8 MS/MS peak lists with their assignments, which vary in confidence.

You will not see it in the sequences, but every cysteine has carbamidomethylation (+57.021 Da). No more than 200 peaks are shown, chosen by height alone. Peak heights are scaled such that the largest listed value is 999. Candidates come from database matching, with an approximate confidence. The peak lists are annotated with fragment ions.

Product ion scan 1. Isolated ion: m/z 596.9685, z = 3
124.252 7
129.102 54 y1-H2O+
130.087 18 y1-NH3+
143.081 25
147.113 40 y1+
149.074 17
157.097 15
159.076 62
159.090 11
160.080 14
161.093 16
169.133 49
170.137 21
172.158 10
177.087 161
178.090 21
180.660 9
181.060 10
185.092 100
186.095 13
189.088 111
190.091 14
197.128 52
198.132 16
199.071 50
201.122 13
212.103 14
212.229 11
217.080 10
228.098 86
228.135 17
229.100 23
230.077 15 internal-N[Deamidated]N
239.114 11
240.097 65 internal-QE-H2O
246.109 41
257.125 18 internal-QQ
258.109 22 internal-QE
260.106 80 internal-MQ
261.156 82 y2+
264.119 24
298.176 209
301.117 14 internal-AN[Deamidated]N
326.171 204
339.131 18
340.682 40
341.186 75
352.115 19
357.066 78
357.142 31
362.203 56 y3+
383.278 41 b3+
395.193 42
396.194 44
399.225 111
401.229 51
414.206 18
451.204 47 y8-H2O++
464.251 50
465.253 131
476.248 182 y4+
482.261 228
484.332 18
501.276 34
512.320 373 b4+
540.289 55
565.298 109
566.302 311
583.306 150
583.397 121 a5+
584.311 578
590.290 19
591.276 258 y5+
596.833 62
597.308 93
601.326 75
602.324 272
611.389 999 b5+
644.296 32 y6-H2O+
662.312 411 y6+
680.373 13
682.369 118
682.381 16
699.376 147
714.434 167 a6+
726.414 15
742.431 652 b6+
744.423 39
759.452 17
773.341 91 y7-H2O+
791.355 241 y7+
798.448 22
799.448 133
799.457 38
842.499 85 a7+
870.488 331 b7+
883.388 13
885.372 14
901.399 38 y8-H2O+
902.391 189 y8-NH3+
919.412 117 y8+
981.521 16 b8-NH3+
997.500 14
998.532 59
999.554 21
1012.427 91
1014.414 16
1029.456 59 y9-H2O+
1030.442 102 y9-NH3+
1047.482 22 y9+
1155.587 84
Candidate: RILEVMQQEAN[Deamidated]NTNK (confidence 95%)
Modifications: deamidation on N11
Formula: C73H125N23O27S
Mass error: +0.0 ppm
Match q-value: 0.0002
Order taken from the database: R1-L3

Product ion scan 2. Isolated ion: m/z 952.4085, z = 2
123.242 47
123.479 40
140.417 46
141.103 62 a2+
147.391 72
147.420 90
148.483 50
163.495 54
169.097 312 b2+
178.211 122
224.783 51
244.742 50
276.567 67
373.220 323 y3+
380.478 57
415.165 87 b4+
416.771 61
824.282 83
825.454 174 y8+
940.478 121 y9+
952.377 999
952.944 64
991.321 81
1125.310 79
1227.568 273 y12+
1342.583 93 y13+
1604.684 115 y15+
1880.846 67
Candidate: PAMDFDGDDDNGPALPTR (confidence 90%)
Modifications: none
Formula: C79H118N22O31S
Mass error: -1.6 ppm
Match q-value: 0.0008
Specificity: one end was not made by the enzyme
Order taken from the database: P1-A2, G7-D9, N11-L15, P16-R18

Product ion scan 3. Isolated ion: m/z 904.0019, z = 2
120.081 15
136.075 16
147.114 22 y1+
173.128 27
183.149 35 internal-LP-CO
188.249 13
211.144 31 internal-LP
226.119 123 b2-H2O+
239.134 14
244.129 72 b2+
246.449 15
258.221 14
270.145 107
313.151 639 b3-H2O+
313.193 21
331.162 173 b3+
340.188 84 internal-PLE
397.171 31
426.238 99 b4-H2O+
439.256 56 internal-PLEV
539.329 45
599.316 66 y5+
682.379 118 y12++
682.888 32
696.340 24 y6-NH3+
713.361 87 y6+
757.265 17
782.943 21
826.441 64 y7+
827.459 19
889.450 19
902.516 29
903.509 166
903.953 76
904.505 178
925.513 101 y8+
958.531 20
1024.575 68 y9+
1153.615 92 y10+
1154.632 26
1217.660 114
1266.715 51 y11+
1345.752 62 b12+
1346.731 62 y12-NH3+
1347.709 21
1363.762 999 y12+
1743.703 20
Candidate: [Carbamyl]-SISLPLEVVLNHSEVK (confidence 90%)
Modifications: carbamylation on the N-terminus
Formula: C80H135N21O26
Mass error: +0.3 ppm
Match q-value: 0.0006
Order taken from the database: S1-I2, S13-V15

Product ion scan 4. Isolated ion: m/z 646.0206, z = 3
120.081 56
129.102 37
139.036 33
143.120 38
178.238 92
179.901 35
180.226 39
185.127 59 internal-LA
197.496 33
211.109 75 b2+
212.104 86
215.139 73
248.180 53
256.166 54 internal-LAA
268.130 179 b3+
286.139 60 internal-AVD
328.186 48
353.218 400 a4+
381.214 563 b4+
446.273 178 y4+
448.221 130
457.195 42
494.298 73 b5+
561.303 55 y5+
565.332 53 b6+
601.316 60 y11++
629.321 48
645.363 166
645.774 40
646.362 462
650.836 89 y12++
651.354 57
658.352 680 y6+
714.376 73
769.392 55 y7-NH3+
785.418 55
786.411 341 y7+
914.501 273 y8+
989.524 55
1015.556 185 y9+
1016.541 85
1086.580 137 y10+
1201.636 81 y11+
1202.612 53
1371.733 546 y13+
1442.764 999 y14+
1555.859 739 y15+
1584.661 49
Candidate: ID[Dehydrated]GILAAVDATKQPDLASR (confidence 85%) or something else (confidence 15%)
Modifications: dehydration on D2
Formula: C84H142N24O28
Mass error: -1.3 ppm
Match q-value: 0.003
Order taken from the database: I1-D2, L16-R19

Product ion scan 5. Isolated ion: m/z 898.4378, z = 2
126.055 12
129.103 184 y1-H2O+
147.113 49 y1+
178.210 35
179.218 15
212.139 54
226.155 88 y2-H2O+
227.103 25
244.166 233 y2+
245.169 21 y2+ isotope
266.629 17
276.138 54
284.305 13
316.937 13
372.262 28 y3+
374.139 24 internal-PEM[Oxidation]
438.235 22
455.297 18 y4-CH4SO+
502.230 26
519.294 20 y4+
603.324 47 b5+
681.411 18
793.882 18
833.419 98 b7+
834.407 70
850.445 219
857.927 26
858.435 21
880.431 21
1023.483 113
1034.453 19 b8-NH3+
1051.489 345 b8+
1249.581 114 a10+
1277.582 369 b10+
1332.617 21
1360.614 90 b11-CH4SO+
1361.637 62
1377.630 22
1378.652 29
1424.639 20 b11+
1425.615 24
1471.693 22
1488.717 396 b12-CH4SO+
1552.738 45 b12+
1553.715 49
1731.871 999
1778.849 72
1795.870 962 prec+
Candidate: RVAFETEW[Dioxidation]PEM[Oxidation]KPK (confidence 90%)
Modifications: dioxidation on W8 and oxidation on M11
Formula: C80H122N20O25S
Mass error: -0.0 ppm
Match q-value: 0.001
Order taken from the database: R1-E5, T6-E7, P9-E10

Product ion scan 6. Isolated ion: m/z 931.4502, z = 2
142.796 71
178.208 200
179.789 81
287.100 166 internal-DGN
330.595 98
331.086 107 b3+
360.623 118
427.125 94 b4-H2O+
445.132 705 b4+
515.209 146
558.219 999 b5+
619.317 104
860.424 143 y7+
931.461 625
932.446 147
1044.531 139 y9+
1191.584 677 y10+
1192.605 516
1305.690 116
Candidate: [Carbamyl]-DDGNLIFIANQDENIK (confidence 40%) or something else (confidence 60%)

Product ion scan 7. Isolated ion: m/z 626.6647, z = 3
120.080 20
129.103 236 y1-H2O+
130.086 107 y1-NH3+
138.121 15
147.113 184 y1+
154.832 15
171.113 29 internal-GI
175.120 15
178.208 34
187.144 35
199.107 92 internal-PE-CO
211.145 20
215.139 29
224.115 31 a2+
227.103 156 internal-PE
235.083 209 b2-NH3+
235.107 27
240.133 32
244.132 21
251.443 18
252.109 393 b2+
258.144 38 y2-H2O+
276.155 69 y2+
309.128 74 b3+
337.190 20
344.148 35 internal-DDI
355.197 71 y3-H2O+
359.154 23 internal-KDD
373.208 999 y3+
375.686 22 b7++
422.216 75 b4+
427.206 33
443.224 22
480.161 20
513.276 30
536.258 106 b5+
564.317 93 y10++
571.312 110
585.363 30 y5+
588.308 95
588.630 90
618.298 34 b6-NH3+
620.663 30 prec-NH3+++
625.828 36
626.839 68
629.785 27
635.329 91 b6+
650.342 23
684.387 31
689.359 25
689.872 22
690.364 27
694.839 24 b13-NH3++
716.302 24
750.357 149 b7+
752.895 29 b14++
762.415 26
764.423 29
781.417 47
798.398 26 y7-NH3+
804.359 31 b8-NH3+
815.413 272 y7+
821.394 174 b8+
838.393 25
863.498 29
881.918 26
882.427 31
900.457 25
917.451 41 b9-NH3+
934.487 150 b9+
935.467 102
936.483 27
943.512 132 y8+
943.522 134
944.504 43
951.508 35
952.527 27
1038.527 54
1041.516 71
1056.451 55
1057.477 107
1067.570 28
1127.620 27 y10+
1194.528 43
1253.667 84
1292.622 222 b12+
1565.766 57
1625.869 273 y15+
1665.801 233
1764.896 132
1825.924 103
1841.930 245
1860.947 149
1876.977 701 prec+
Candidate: NHGINVDALKDDIVPEK at M+1 (confidence 99%)
Modifications: none
Formula: C81H133N23O28
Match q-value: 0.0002
Order taken from the database: N1-H2, I13-V14

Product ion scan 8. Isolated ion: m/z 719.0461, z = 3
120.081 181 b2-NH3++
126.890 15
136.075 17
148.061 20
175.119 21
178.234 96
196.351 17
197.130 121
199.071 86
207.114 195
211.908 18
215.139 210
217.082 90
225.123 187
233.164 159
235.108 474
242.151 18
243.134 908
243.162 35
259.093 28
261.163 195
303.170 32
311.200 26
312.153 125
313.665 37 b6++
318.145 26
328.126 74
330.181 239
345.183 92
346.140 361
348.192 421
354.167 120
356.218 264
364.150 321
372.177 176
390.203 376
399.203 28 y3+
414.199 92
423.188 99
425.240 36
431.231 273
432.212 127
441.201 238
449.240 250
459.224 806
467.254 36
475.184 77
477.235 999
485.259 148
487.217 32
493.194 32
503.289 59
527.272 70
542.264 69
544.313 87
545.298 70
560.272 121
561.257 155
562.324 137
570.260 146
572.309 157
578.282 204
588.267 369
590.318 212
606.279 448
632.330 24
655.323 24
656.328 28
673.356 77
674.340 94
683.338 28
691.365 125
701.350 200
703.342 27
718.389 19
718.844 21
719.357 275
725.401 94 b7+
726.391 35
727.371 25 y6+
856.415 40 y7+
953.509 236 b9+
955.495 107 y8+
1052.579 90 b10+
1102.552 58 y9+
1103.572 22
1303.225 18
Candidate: VRGDTPVLDVFVETVQHDK at M+1 (confidence 65%) or something else (confidence 35%)

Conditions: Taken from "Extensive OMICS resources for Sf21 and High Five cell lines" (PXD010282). The study's record names Spodoptera frugiperda and Trichoplusia ni. Proteins were cut into peptides with trypsin. Fragment m/z values are singly charged equivalents where a charge could be assigned, and as recorded otherwise.